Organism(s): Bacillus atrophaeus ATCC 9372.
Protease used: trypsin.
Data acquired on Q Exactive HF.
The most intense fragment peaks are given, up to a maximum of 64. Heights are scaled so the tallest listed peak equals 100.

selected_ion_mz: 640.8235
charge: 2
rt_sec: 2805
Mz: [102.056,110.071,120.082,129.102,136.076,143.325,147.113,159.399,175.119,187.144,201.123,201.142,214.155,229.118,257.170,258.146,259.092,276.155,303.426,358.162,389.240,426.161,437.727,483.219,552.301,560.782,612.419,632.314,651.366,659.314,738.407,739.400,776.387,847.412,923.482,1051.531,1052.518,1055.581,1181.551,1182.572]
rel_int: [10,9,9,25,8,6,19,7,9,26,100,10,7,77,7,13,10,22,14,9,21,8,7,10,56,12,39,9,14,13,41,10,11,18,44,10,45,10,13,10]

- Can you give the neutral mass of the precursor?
  The neutral mass is 1279.632 Da, from (m/z − 1.00728) × 2.

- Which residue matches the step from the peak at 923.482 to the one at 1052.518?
  The spacing of 129.036 matches glutamate (E), whose residue mass is 129.043.

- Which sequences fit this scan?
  {"VEEGQSVYIEK": "almost certain, 99%"}

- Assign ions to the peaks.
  {"Imm-E": 102.056, "y(1)-H2O": 129.102, "Imm-Y": 136.076, "y(1)": 147.113, "a(2)": 201.123, "b(2)": 229.118, "y(2)-H2O": 258.146, "EE internal": 259.092, "y(2)": 276.155, "b(3)": 358.162, "y(3)": 389.240, "y(4)": 552.301, "precursor-NH3^2": 632.314, "y(5)": 651.366, "y(6)": 738.407, "y(8)": 923.482, "y(9)": 1052.518, "y(10)": 1181.551}

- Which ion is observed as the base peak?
  m/z 201.123 is identified as a(2), representing the first 2 residues (VE), charge 1+, minus CO.

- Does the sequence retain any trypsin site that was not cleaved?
  No missed sites.

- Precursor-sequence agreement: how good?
  Taking 640.8221 as the calculated m/z, the error equals +2.2 ppm.